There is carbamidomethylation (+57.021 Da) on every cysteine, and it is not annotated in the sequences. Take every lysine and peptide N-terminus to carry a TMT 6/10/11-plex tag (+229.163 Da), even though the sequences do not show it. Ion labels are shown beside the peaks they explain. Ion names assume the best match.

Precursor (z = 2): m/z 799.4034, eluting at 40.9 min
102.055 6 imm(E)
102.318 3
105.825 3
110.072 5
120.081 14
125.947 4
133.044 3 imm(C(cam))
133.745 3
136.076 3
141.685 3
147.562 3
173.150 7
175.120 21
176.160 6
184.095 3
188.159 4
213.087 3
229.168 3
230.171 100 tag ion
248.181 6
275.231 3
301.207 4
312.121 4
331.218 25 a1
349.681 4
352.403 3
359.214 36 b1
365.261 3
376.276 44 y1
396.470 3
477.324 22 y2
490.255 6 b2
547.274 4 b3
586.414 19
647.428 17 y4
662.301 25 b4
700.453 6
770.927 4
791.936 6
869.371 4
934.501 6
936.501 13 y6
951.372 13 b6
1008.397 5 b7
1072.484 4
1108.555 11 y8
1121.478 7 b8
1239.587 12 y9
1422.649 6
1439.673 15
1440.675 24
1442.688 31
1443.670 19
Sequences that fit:
* EMGDCEGITK, probability 99%
Modifications: only the fixed ones
Precursor mass error: +1.8 ppm
Bond coverage: 8 of 9
From protein: Endoplasmic reticulum junction formation protein lunapark (lnpk, A0A669F1A7)
Position in protein: 385-394
Species: Oreochromis niloticus
Neutral mass: 1596.792 Da

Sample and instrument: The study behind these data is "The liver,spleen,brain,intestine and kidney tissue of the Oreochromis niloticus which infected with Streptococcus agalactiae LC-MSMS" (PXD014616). Species: Oreochromis niloticus niloticus. Sample details: fraction: 5. Peptides were produced with trypsin as the protease. MS/MS on Q Exactive, fragmentation by HCD.